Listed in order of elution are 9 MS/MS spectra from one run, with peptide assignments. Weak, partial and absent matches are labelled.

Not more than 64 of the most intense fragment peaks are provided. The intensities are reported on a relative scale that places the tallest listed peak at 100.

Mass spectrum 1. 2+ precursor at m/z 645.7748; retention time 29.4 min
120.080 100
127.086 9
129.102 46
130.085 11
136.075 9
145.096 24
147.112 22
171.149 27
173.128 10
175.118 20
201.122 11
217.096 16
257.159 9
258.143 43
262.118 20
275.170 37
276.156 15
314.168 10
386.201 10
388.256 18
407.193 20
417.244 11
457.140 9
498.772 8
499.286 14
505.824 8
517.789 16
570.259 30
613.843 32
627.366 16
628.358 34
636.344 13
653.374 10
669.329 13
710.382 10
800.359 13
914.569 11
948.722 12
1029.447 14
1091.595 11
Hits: {"FNNDMVYMEK": "confident, 99%"}
Elemental formula: C56H83N13O18S2
Error: -5.4 ppm
Peak labels:
120.080  immonium F
129.102  y1-H2O
130.085  y1-NH3
136.075  immonium Y
147.112  y1
258.143  y2-H2O
262.118  b2
276.156  y2
407.193  y3
570.259  y4
669.329  y5
800.359  y6
1029.447  y8

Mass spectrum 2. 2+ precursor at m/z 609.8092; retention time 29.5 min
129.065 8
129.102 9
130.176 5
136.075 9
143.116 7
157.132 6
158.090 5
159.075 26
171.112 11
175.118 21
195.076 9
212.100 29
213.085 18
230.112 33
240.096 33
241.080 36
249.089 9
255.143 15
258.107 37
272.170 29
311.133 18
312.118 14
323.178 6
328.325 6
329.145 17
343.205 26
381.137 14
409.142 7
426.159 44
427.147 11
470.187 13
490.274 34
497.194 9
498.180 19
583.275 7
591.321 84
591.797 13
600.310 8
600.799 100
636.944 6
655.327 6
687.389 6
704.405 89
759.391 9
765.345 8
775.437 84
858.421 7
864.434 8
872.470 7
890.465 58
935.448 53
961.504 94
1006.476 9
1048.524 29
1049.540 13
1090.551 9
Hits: {"QEAN[Deamidated]ALTFAPR": "confident, 99%"}
Elemental formula: C53H83N15O18
Error: -0.2 ppm
Peak labels:
158.090  y1-NH3
175.118  y1
230.112  a2
240.096  b2-H2O
241.080  b2-NH3
255.143  y2-NH3
258.107  b2
272.170  y2
311.133  b3-H2O
312.118  b3-NH3
329.145  b3
343.205  y3
426.159  b4-H2O
427.147  b4-NH3
490.274  y4
497.194  b5-H2O
498.180  b5-NH3
591.321  y5
600.799  prec-H2O++
704.405  y6
775.437  y7
890.465  y8
961.504  y9
1090.551  y10

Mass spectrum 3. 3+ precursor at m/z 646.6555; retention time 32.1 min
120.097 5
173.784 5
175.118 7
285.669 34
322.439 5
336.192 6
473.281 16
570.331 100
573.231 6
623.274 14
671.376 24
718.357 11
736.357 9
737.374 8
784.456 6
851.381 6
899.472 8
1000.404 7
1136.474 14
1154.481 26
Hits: not identified

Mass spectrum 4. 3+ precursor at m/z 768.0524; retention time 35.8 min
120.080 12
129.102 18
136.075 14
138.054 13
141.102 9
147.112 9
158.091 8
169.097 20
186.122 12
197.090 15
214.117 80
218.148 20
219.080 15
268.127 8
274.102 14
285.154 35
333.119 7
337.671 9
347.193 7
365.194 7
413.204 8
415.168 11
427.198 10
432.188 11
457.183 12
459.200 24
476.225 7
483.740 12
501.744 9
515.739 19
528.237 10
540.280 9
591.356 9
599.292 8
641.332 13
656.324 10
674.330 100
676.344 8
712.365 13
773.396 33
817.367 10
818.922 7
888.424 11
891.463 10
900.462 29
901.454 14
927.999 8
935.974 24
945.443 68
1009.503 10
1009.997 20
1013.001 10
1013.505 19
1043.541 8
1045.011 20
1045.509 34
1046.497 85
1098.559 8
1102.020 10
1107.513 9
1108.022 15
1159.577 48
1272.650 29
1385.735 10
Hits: no peptide assigned

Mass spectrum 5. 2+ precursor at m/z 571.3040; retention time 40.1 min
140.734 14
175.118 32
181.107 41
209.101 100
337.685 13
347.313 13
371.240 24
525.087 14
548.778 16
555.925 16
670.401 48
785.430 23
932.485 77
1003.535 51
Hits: {"HAFDWLPVR at M+1": "confident, 99%"}
Elemental formula: C55H77N15O12
Peak labels:
175.118  y1
181.107  a2
209.101  b2
371.240  y3
670.401  y5
785.430  y6
932.485  y7
1003.535  y8

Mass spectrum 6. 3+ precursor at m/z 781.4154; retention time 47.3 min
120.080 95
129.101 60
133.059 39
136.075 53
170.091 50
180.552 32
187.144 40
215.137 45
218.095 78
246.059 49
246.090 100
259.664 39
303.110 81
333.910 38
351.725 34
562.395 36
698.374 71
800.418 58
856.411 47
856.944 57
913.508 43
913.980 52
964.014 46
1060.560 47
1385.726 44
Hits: {"NMGITLLDVNFQAARPPEEVK": "probable, 90%"}
Elemental formula: C103H168N28O32S
Error: +6.1 ppm
Peak labels:
120.080  immonium F
129.101  y1-H2O
187.144  internal-IT-CO
215.137  internal-IT
218.095  a2
246.090  b2
303.110  b3
698.374  y6
800.418  y14++
856.944  y15++
913.508  y16++
964.014  y17++
1385.726  y12

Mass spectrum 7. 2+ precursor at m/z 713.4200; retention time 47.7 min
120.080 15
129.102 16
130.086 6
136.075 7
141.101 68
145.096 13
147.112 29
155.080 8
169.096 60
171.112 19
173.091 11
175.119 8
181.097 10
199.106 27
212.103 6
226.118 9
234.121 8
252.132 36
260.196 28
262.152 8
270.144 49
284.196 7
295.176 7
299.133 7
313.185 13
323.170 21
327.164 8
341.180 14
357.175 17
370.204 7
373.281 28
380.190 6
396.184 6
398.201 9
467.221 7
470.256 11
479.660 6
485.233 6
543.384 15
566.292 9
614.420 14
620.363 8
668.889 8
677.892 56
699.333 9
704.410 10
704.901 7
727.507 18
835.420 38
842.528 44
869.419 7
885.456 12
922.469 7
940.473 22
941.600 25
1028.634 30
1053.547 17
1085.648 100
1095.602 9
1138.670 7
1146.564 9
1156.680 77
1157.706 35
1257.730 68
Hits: {"APTAGSVDLAGILLK": "confident, 99%"}
Elemental formula: C64H112N16O20
Error: +1.1 ppm
Peak labels:
129.102  y1-H2O
130.086  y1-NH3
141.101  a2
145.096  internal-TA-CO
147.112  y1
155.080  internal-TA-H2O
169.096  b2
171.112  internal-GI
173.091  internal-TA
181.097  internal-PT-H2O
199.106  internal-PT
252.132  b3-H2O
260.196  y2
270.144  b3
284.196  internal-GIL
313.185  a4
323.170  b4-H2O
327.164  internal-PTAG
341.180  b4
357.175  internal-DLAG
370.204  a5
373.281  y3
380.190  b5-H2O
398.201  b5
467.221  b6-H2O
485.233  b6
543.384  y5
566.292  b7-H2O
614.420  y6
620.363  y13-H2O++
668.889  y14-H2O++
677.892  y14++
699.333  b8
704.410  prec-H2O++
704.901  prec-NH3++
727.507  y7
842.528  y8
922.469  b11-H2O
940.473  b11
941.600  y9
1028.634  y10
1053.547  b12
1085.648  y11
1138.670  y12-H2O
1156.680  y12
1257.730  y13

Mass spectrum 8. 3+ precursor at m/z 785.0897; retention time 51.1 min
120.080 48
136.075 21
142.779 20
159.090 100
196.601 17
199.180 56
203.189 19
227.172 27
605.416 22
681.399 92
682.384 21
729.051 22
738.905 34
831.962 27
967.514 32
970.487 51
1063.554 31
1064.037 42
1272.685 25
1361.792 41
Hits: {"LIWGGYWDPLLAHDKEGILR at M+1": "probable, 90%"}
Elemental formula: C112H166N28O28
Peak labels:
136.075  immonium Y
159.090  immonium W
199.180  a2
227.172  b2
681.399  y12++
738.905  y13++
831.962  y14++
967.514  y8
970.487  y17++
1063.554  y18++
1361.792  y12

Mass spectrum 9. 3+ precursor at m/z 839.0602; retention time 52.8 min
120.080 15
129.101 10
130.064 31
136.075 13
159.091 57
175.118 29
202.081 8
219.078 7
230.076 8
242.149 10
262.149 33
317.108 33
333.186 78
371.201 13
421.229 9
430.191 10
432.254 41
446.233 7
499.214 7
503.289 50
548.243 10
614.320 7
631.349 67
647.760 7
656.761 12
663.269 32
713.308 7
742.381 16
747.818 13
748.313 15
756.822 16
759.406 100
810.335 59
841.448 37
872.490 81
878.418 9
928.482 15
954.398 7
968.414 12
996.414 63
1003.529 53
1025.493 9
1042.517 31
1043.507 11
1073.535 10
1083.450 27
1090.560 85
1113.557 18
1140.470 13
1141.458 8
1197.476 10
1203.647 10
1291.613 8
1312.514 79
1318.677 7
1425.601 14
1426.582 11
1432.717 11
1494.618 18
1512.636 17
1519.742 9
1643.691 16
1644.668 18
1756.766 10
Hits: {"RFEDDFWSGGDLAMLQ[Deamidated]QAVATR at M+1": "possible, 45%", "RFEDDFWSGGDLAMLQQ[Deamidated]AVATR at M+1": "unlikely, 35%", "RFEDDFWSGGDLAMLQQAVATR at M+2": "unlikely, 5%"}
Peak labels (top candidate):
120.080  immonium F
159.091  immonium W
175.118  y1
202.081  internal-SGG
230.076  internal-GGD
242.149  internal-AVA
317.108  internal-SGGD
548.243  b4
647.760  b11-H2O++
656.761  b11++
663.269  b5
713.308  b12++
810.335  b6
968.414  a7
996.414  b7
1083.450  b8
1140.470  b9
1312.514  b11
1425.601  b12

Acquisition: The protease here was trypsin. Fragmentation: HCD; instrument: Orbitrap Exploris 480.